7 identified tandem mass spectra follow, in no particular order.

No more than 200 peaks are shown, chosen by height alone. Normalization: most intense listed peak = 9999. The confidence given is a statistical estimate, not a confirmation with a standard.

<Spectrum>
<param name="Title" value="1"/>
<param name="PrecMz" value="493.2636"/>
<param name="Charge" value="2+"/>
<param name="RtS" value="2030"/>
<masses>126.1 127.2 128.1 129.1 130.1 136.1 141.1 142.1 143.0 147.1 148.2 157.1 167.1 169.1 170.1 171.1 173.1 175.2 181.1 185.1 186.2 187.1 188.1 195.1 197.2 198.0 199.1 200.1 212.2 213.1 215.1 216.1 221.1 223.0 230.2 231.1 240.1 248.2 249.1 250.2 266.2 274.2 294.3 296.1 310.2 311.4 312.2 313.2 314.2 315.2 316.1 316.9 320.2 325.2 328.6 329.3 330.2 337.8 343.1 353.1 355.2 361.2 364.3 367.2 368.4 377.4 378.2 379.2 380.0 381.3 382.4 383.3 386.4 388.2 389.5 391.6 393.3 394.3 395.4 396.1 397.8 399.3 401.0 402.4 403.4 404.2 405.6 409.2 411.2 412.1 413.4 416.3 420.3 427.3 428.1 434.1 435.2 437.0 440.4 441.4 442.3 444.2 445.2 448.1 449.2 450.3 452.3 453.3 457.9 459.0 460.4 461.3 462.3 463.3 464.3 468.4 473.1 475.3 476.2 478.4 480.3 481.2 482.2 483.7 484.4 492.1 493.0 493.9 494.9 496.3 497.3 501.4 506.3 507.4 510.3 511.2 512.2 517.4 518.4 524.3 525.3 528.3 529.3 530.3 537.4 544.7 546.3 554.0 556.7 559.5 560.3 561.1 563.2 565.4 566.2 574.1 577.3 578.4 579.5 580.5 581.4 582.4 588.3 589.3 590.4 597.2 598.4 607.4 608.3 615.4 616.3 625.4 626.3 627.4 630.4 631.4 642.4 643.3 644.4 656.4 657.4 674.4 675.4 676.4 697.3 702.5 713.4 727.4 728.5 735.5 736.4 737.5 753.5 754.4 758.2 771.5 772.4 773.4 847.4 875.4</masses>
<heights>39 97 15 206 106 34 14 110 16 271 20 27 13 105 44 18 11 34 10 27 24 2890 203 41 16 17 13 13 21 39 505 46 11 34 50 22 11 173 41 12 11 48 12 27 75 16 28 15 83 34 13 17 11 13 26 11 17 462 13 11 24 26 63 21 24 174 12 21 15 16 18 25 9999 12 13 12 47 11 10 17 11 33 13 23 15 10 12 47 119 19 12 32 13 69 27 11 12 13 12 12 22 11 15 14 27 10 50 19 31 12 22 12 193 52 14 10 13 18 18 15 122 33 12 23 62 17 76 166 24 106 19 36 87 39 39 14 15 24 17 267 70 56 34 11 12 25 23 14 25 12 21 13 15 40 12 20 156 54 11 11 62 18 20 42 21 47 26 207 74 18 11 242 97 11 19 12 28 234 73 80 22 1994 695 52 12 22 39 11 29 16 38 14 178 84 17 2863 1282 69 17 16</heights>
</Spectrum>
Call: DVPPDTITK
Conf.: very high, 99%
Lower-ranked matches: n/a
PTMs: none | Calculated monoisotopic mass: 984.5128 Da | Precursor error: -0.1 ppm | Protein: Leucine-rich repeat-containing protein 7 (LRRC7, Q96NW7) | Observed mass: 984.513 Da
Peak labels: {"147.1": "y1 +K", "674.4": "y6", "337.8": "y6^2+", "771.5": "y7 +P", "386.4": "y7^2+", "215.1": "b2 +DV", "524.3": "b5 +PPD", "625.4": "b6 +T", "129.1": "y1-H2O", "607.4": "b6-H2O", "187.1": "a2", "525.3": "b5 13C", "608.3": "b6-H2O 13C", "626.3": "b6 13C", "675.4": "y6 13C", "772.4": "y7 13C"}

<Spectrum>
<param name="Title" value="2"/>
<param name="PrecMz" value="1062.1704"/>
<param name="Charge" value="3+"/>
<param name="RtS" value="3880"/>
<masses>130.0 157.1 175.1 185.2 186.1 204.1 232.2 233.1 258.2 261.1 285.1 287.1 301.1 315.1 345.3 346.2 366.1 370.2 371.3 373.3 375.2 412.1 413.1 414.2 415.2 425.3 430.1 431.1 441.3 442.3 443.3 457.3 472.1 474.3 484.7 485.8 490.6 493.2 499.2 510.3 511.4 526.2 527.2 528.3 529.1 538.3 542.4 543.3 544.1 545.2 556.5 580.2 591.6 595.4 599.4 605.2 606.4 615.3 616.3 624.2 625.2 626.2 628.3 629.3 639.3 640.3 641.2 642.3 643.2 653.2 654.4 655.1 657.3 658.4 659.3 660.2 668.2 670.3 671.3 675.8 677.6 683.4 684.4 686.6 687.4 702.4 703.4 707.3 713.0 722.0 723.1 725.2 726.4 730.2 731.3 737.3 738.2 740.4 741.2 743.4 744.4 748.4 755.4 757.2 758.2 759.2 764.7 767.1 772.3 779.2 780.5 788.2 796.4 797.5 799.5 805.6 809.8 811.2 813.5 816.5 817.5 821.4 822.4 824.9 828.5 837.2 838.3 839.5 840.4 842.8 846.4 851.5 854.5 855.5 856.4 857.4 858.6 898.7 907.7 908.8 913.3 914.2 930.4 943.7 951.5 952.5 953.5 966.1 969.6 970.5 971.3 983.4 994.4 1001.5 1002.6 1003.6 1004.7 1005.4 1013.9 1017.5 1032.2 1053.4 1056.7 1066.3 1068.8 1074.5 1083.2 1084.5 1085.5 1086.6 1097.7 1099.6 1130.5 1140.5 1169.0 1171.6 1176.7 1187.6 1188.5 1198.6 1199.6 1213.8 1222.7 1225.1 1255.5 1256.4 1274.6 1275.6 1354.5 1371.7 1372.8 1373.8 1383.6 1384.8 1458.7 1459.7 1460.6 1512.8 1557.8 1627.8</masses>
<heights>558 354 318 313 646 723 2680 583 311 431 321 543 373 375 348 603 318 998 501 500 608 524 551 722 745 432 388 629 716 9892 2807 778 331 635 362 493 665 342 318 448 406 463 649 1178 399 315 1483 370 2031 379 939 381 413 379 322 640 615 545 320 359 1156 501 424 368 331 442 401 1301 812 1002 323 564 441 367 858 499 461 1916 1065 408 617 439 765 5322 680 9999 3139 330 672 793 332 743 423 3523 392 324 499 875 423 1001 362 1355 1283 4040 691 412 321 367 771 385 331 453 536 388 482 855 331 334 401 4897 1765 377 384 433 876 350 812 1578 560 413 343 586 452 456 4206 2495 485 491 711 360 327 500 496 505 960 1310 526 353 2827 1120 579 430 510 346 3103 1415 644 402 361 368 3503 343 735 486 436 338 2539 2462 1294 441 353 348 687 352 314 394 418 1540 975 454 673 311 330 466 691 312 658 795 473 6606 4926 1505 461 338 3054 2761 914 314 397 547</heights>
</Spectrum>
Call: TPSQQSNILDNGQEDVSPSGQWNPYPLGR
Conf.: very high, 99%
Lower-ranked matches: n/a
PTMs: none | Calculated monoisotopic mass: 3183.4857 Da | Precursor error: +1.1 ppm | Protein: Leucine-rich repeat-containing protein 7 (LRRC7, Q96NW7) | Observed mass: 3183.489 Da
Peak labels: {"175.1": "y1 +R", "232.2": "y2 +G", "345.3": "y3 +L", "442.3": "y4 +P", "702.4": "y6 +PY", "816.5": "y7 +N", "1002.6": "y8 +W", "1130.5": "y9 +Q", "1187.6": "y10 +G", "1274.6": "y11 +S", "1371.7": "y12 +P", "686.6": "y12^2+", "1458.7": "y13 +S", "730.2": "y13^2+", "1557.8": "y14 +V", "414.2": "b4", "542.4": "b5 +Q", "743.4": "b7 +SN", "856.4": "b8 +I", "969.6": "b9 +L", "1084.5": "b10 +D", "1198.6": "b11 +N", "1255.5": "b12 +G", "1383.6": "b13 +Q", "1512.8": "b14 +E", "757.2": "b14^2+", "1627.8": "b15 +D", "838.3": "b8-H2O", "839.5": "b8-NH3", "951.5": "b9-H2O", "952.5": "b9-NH3", "805.6": "b15-H2O^2+", "1083.2": "b21-H2O^2+", "258.2": "a3", "443.3": "y4 13C", "543.3": "b5 13C", "703.4": "y6 13C", "744.4": "b7 13C", "817.5": "y7 13C", "840.4": "b8-NH3 13C", "857.4": "b8 13C", "953.5": "b9-NH3 13C", "970.5": "b9 13C", "1003.6": "y8 13C", "1085.5": "b10 13C", "1188.5": "y10 13C", "1256.4": "b12 13C", "1372.8": "y12 13C", "1384.8": "b13 13C", "1459.7": "y13 13C"}

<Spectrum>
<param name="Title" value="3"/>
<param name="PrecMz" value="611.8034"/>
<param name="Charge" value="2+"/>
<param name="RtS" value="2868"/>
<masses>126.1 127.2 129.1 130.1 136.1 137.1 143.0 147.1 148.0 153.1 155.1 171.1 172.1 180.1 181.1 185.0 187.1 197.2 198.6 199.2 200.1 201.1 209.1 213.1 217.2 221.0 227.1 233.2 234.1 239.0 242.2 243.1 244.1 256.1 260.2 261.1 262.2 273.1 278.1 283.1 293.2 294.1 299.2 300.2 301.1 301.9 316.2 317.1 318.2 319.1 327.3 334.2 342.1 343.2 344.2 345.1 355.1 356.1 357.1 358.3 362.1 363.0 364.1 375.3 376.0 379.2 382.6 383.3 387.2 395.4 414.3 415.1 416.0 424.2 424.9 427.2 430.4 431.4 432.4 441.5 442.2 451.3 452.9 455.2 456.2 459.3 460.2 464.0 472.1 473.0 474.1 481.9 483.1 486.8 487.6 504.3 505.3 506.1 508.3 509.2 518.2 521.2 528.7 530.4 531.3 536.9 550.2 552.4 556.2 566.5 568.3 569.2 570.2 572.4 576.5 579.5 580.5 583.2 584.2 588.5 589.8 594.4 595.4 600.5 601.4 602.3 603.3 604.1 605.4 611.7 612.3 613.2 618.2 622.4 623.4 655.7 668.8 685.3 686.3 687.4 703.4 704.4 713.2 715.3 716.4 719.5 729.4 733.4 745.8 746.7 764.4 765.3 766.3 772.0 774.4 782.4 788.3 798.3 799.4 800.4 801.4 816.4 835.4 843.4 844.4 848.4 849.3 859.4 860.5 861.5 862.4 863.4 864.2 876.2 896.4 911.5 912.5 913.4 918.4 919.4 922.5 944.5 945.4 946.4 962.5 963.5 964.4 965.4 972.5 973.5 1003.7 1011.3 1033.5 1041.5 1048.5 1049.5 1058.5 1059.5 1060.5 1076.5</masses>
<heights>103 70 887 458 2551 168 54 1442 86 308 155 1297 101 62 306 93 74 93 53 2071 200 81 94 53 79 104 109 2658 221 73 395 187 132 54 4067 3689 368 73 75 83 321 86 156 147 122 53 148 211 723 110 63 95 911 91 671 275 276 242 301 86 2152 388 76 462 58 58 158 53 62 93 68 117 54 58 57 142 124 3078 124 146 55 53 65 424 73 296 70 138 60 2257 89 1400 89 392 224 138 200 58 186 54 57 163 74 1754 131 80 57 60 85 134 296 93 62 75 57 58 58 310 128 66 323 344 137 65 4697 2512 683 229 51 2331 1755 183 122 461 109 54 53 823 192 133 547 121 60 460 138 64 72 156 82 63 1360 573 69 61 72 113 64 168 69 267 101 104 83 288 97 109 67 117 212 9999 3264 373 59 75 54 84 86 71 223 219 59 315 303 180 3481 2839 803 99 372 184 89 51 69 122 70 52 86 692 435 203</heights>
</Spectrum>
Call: YPTPYPEDLK
Conf.: very high, 99%
Lower-ranked matches: n/a
PTMs: none | Calculated monoisotopic mass: 1221.5918 Da | Precursor error: +0.4 ppm | Protein: Leucine-rich repeat-containing protein 7 (LRRC7, Q96NW7) | Observed mass: 1221.592 Da
Peak labels: {"147.1": "y1 +K", "260.2": "y2 +L", "375.3": "y3 +D", "601.4": "y5 +PE", "764.4": "y6 +Y", "861.5": "y7 +P", "431.4": "y7^2+", "962.5": "y8 +T", "481.9": "y8^2+", "1059.5": "y9 +P", "530.4": "y9^2+", "362.1": "b3 +YPT", "459.3": "b4 +P", "622.4": "b5 +Y", "963.5": "b8 +PED", "1076.5": "b9 +L", "129.1": "y1-H2O", "242.2": "y2-H2O", "583.2": "y5-H2O", "843.4": "y7-H2O", "944.5": "y8-H2O", "473.0": "y8-H2O^2+", "344.2": "b3-H2O", "233.2": "a2", "363.0": "b3 13C", "460.2": "b4 13C", "584.2": "y5-H2O 13C", "623.4": "b5 13C", "765.3": "y6 13C", "844.4": "y7-H2O 13C", "862.4": "y7 13C", "964.4": "b8 13C", "1060.5": "y9 13C"}

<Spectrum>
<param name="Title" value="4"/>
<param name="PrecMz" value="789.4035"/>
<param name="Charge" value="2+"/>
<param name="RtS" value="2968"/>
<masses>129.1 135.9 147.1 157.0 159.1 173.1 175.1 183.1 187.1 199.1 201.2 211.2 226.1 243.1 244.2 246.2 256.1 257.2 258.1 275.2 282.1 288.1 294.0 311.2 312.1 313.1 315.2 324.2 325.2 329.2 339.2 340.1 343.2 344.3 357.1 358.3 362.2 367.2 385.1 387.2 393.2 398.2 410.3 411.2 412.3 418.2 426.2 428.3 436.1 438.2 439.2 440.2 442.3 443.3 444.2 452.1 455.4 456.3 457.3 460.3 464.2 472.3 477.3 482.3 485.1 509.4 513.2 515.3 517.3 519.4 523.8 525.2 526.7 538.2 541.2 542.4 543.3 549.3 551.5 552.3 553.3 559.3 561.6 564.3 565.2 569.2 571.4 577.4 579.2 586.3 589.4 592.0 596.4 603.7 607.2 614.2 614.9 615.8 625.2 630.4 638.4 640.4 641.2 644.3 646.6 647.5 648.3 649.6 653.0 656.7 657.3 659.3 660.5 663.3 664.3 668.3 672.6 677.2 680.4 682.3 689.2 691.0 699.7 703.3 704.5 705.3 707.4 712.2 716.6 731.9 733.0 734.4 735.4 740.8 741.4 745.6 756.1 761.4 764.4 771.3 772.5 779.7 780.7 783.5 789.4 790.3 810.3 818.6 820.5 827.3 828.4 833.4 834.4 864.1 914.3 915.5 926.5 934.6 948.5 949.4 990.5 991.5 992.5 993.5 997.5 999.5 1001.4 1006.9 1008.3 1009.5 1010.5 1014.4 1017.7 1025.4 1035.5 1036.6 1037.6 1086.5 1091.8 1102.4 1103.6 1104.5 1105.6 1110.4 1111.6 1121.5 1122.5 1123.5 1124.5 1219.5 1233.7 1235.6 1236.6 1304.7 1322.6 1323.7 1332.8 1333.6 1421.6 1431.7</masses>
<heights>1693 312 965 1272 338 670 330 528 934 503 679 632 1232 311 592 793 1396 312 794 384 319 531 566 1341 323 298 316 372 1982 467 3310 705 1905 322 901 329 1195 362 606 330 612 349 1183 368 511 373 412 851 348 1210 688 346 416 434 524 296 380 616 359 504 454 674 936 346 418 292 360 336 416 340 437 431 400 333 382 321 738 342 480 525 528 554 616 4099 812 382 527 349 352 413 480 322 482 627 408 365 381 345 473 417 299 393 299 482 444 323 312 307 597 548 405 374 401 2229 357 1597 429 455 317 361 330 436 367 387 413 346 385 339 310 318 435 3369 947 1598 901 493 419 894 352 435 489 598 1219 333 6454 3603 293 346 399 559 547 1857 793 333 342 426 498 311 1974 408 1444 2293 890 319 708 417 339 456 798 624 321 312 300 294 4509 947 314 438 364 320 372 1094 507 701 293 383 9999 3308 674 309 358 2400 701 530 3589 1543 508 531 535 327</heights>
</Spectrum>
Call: DKVLSTSENEISQK
Conf.: very high, 99%
Lower-ranked matches: n/a
PTMs: none | Calculated monoisotopic mass: 1576.7944 Da | Precursor error: -1.3 ppm | Protein: Ubiquitin carboxyl-terminal hydrolase 44 (USP44, Q9H0E7) | Observed mass: 1576.792 Da
Peak labels: {"147.1": "y1 +K", "275.2": "y2 +Q", "362.2": "y3 +S", "1035.5": "y9", "1122.5": "y10 +S", "1235.6": "y11 +L", "668.3": "y12^2+ +V", "244.2": "b2 +DK", "343.2": "b3 +V", "456.3": "b4 +L", "543.3": "b5 +S", "644.3": "b6 +T", "1103.6": "b10", "1431.7": "b13 +ISQ", "129.1": "y1-H2O", "1104.5": "y10-H2O", "226.1": "b2-H2O", "325.2": "b3-H2O", "438.2": "b4-H2O", "1086.5": "b10-NH3", "315.2": "a3", "428.3": "a4", "515.3": "a5", "780.7": "precursor-H2O^2+", "1036.6": "y9 13C", "1123.5": "y10 13C", "1236.6": "y11 13C"}

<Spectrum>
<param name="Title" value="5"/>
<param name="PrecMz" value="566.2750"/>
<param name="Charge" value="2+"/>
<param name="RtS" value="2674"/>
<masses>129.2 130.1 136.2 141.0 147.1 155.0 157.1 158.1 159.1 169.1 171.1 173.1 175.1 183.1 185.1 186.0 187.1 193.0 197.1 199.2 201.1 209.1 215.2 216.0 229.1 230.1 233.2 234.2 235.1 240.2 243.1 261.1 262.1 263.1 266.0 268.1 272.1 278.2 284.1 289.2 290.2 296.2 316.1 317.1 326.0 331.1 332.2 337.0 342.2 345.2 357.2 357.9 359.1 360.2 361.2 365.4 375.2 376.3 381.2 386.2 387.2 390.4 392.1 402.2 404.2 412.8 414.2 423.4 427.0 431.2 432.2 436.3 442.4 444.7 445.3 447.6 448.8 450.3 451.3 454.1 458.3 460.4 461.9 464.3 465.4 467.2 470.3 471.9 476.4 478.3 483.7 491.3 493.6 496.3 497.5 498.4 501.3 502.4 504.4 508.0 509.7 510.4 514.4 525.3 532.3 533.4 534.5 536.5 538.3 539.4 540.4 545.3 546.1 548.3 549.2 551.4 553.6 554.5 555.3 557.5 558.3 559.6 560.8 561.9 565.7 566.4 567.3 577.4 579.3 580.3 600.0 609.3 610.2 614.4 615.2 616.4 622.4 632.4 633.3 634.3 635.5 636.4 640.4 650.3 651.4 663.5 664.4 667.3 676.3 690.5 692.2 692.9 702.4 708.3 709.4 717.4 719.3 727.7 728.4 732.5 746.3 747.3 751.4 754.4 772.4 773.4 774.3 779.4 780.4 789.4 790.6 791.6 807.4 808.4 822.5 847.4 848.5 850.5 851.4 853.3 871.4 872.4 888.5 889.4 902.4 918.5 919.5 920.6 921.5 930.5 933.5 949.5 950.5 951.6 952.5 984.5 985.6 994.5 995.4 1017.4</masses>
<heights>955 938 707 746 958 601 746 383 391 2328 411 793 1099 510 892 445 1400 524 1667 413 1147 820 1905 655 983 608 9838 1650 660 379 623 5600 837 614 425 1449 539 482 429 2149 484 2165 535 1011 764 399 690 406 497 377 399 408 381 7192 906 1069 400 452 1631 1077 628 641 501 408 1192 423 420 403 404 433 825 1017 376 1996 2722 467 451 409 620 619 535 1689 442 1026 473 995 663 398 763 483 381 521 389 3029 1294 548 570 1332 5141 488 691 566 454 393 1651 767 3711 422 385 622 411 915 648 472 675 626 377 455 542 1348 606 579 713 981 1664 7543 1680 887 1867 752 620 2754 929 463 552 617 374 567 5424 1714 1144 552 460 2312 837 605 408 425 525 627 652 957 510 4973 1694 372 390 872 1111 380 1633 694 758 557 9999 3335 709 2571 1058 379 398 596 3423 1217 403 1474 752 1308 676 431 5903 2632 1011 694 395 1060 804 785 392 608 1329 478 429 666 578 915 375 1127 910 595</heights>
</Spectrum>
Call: M(ox)LVYLDM(ox)SK
Conf.: very high, 99%
Lower-ranked matches: n/a
PTMs: oxidation on M1 and oxidation on M7 | Calculated monoisotopic mass: 1130.5352 Da | Precursor error: +0.2 ppm | Protein: Leucine-rich repeat-containing protein 7 (LRRC7, Q96NW7) | Observed mass: 1130.535 Da
Peak labels: {"147.1": "y1 +K", "234.2": "y2 +S", "381.2": "y3 +M(ox)", "496.3": "y4 +D", "609.3": "y5 +L", "772.4": "y6 +Y", "871.4": "y7 +V", "436.3": "y7^2+", "984.5": "y8 +L", "261.1": "b2 +M(ox)L", "360.2": "b3 +V", "751.4": "b6 +YLD", "243.1": "b2-H2O", "342.2": "b3-H2O", "233.2": "a2", "332.2": "a3", "557.5": "precursor-H2O^2+", "136.2": "imm Y", "361.2": "b3 13C", "610.2": "y5 13C", "773.4": "y6 13C", "872.4": "y7 13C", "985.6": "y8 13C"}

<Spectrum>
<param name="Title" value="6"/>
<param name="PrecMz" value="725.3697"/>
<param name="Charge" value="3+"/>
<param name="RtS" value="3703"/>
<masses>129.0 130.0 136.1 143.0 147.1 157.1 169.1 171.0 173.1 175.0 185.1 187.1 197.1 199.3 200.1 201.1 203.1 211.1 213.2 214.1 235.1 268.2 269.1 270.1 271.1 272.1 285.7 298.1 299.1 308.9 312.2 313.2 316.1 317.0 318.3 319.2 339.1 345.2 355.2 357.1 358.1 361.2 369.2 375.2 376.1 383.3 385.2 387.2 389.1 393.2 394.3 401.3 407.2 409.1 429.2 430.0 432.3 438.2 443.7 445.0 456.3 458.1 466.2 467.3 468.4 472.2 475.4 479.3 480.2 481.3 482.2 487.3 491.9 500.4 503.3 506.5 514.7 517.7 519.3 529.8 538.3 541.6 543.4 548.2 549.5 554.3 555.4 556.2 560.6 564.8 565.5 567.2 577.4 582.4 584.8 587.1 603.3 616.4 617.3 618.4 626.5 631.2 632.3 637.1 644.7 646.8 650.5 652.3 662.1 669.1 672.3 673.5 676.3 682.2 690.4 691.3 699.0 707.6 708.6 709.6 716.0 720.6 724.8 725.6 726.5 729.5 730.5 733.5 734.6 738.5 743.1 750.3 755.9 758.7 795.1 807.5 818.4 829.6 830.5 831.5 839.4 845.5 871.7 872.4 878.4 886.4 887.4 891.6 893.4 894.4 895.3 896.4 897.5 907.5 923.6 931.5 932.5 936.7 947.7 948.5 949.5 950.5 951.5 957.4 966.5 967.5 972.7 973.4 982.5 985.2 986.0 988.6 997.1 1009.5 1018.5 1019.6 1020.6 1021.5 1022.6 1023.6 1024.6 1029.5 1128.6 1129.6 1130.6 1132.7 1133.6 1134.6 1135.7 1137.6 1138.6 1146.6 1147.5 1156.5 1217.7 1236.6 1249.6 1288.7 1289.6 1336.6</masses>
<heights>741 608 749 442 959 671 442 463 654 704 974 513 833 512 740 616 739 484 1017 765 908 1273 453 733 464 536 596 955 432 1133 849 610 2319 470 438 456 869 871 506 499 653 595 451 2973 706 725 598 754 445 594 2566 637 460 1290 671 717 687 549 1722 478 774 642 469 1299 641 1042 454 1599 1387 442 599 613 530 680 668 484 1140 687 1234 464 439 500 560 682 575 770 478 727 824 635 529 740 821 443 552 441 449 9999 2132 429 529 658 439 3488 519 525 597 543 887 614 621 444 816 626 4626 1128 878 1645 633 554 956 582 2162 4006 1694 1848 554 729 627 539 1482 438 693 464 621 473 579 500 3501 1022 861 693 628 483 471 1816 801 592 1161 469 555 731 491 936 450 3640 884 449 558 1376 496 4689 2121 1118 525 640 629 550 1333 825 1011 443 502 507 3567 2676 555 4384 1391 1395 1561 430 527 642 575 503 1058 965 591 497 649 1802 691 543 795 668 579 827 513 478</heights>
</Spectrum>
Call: SMC(cam)TPLPVAAQSTTLPSLSGR
Conf.: very high, 98%
Lower-ranked matches: n/a
PTMs: carbamidomethylation on C3 | Calculated monoisotopic mass: 2173.0871 Da | Precursor error: +0.1 ppm | Protein: Leucine-rich repeat-containing protein 7 (LRRC7, Q96NW7) | Observed mass: 2173.087 Da
Peak labels: {"175.0": "y1 +R", "319.2": "y3 +SG", "432.3": "y4 +L", "519.3": "y5 +S", "616.4": "y6 +P", "308.9": "y6^2+", "729.5": "y7 +L", "830.5": "y8 +T", "931.5": "y9 +T", "1018.5": "y10 +S", "1146.6": "y11 +Q", "1217.7": "y12 +A", "1288.7": "y13 +A", "743.1": "y15^2+ +PV", "690.4": "b6", "886.4": "b8 +PV", "957.4": "b9 +A", "514.7": "b10^2+ +A", "1156.5": "b11 +Q", "617.3": "y6 13C", "691.3": "b6 13C", "730.5": "y7 13C", "831.5": "y8 13C", "887.4": "b8 13C", "932.5": "y9 13C", "1019.6": "y10 13C", "1147.5": "y11 13C", "1289.6": "y13 13C"}

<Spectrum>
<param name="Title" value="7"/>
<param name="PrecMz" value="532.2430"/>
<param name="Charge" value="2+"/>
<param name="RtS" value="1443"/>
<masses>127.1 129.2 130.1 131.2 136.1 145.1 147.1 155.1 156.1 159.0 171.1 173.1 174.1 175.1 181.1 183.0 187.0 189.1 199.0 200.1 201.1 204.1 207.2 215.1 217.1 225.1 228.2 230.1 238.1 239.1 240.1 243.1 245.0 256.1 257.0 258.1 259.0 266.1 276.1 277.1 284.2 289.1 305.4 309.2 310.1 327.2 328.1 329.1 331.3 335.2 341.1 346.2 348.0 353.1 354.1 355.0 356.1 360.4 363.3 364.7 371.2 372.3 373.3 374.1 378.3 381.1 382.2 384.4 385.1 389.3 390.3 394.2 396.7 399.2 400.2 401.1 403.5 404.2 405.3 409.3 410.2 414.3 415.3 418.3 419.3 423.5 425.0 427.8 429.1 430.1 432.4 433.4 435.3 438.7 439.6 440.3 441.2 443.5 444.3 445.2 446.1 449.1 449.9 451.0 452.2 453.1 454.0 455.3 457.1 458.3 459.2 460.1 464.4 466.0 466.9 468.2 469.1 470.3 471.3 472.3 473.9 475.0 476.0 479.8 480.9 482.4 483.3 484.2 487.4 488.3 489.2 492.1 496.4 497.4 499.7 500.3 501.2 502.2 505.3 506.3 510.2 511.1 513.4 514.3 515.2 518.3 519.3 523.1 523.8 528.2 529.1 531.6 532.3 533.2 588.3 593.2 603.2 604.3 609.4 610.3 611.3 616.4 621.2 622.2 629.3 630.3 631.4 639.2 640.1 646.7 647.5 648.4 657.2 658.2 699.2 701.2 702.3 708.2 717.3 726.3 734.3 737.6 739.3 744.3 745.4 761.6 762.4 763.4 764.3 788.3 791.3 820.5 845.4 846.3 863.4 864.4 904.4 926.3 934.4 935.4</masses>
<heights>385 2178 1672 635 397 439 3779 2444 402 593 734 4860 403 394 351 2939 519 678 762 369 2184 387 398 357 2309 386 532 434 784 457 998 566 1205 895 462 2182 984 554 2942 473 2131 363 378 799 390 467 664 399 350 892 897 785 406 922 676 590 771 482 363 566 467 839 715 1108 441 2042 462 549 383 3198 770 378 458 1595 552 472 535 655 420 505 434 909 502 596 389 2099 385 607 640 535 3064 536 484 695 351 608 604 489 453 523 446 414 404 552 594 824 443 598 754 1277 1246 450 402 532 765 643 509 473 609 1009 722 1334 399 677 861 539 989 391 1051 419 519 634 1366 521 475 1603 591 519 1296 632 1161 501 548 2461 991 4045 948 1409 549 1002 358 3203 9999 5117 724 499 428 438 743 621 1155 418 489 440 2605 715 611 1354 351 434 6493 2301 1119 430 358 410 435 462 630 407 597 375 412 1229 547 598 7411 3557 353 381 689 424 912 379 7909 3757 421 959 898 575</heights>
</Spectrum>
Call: EATDEELEK
Conf.: very high, 99%
Lower-ranked matches: n/a
PTMs: none | Calculated monoisotopic mass: 1062.4717 Da | Precursor error: -0.2 ppm | Protein: Cullin-4B (CUL4B, Q13620) | Observed mass: 1062.471 Da
Peak labels: {"147.1": "y1 +K", "276.1": "y2 +E", "389.3": "y3 +L", "518.3": "y4 +E", "647.5": "y5 +E", "762.4": "y6 +D", "863.4": "y7 +T", "432.4": "y7^2+", "934.4": "y8 +A", "201.1": "b2 +EA", "788.3": "b7", "500.3": "y4-H2O", "744.3": "y6-H2O", "845.4": "y7-H2O", "183.0": "b2-H2O", "284.2": "b3-H2O", "528.2": "b5-H2O", "657.2": "b6-H2O", "173.1": "a2", "390.3": "y3 13C", "519.3": "y4 13C", "529.1": "b5-H2O 13C", "648.4": "y5 13C", "658.2": "b6-H2O 13C", "763.4": "y6 13C", "864.4": "y7 13C", "935.4": "y8 13C"}

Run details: Sample organism: Homo sapiens. Sample details: strain: HEK293T; material: cells; treatment: biotin; extract: streptavidin pull-down of biotinylated proteins. Proteins were digested with trypsin. The spectra come from Orbitrap Fusion, and fragmentation was by HCD. Fragments were measured at unit resolution, so match them within 0.5 m/z.